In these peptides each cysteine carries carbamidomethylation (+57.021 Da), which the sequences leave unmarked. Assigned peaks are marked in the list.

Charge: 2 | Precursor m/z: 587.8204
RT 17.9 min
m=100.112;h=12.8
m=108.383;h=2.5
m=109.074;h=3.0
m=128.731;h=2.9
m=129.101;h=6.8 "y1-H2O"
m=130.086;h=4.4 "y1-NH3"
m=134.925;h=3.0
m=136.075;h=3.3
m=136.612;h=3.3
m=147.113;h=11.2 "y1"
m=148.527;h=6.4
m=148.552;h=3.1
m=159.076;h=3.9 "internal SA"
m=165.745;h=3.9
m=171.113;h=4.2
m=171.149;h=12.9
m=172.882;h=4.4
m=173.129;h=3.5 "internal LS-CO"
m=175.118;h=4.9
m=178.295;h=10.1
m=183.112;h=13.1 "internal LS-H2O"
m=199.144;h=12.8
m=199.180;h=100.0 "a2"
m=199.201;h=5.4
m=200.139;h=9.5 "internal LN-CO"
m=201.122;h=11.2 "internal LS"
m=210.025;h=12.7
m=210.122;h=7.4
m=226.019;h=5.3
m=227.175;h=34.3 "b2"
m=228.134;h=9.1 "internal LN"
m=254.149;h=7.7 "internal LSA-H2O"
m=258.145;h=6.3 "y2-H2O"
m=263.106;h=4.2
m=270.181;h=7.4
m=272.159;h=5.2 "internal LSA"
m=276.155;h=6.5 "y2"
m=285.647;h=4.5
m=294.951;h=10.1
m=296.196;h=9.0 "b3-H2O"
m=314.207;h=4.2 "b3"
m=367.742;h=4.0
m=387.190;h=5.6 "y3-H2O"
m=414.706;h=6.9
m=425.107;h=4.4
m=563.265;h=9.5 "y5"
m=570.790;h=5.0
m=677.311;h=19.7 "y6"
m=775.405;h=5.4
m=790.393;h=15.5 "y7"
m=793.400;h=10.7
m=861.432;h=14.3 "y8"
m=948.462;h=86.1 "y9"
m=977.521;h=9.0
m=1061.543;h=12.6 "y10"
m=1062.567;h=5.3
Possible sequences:
* LLSALNSAEEK (0.99)
Modified residues: none | Molecular formula: C50H87N13O19 | Cleavages seen: 8 of 10 | Species: Xenopus laevis | Measured neutral mass: 1173.626 Da

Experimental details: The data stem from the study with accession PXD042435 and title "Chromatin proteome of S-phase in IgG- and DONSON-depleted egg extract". Source organism: Xenopus laevis. Sample details: material: egg extract replicating chromatin; fraction: band 03. Digested with trypsin. Mass spectrometer used: Orbitrap Fusion Lumos.